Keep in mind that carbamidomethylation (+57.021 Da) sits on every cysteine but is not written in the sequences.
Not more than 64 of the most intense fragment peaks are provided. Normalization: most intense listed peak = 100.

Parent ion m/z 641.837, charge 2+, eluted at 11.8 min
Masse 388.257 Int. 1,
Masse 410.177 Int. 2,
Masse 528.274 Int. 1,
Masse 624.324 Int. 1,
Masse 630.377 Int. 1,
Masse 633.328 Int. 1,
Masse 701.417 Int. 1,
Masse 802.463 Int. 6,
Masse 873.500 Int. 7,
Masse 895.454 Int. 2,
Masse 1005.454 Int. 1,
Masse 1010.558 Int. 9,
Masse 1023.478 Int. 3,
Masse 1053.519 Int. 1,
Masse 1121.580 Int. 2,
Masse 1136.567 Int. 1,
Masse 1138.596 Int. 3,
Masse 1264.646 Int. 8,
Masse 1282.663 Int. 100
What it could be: {"GSQHATALEGALK": "very high"}
Calculated mass: 1281.6677 Da; Share of listed intensity explained: 89%; Protein match: glutamine--fructose-6-phosphate transaminase (isomerizing) (PDIGIT_LOCUS15211, A0A9W4UTY2); Location: 557-569; Observed mass: 1281.659 Da
Identified fragments: 388.26 y4; 410.18 b4; 630.38 y6; 633.33 p-NH3 2+; 701.42 y7; 802.46 y8; 873.50 y9; 1010.56 y10; 1023.48 b11; 1121.58 y11-NH3; 1136.57 b12; 1282.66 p

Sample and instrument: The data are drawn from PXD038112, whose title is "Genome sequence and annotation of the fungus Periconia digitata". Organism of origin: Periconia digitata. Conditions of this sample: strain: Y3 (CNCM I-4278); material: mycelium. Cleaved with trypsin. Acquisition instrument: timsTOF Pro.